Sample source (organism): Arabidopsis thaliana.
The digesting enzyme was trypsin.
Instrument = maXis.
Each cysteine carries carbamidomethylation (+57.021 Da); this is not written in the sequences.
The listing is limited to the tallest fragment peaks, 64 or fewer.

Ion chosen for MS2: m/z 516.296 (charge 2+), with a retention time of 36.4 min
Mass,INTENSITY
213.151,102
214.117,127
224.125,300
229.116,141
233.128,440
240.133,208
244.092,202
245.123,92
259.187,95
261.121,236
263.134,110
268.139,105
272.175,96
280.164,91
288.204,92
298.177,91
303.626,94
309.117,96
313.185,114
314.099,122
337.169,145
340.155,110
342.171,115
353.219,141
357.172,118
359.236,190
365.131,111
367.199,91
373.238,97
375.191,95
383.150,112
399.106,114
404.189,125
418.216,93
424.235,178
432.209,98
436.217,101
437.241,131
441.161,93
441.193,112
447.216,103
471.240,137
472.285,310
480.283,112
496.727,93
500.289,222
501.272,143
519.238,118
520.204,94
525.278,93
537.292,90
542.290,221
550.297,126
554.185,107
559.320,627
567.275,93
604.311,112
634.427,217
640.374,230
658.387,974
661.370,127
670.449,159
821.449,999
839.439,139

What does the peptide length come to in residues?
9 residues in total.

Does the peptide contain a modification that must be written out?
The answer is no.

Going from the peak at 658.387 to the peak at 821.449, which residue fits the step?
The gap equals 163.062 and corresponds to tyrosine (Y), which has a residue mass of 163.063.

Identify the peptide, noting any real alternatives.
1) LPYVSPLSR: 0.98

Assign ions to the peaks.
821.45  y(7)
658.39  y(6)
559.32  y(5)
472.29  y(4)
640.37  y(6)-H2O
542.29  b(5)-H2O
245.12  y(2)-NH3
280.16  y(5)^2+
298.18  int. SPL

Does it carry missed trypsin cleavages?
Missed sites: 0.

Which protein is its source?
RAF-like serine/threonine-protein kinase 20 (RAF20, Q9SAJ2), residues 860 to 868 (other genes whose proteins hold it: 3).

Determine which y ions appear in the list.
y4, y5, y6 and y7.